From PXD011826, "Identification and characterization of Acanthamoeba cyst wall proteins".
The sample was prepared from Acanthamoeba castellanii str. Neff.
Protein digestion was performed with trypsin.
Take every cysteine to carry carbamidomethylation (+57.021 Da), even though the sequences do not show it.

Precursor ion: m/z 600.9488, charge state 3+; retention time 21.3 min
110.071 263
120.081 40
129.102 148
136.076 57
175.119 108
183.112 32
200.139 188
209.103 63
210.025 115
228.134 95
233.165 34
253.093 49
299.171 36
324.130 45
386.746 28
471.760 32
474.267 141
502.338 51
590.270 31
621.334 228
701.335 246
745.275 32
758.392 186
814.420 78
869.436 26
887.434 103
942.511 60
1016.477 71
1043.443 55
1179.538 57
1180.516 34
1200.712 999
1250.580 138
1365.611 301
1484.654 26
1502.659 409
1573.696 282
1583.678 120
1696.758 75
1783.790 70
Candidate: unassigned
Measured neutral mass: 1799.825 Da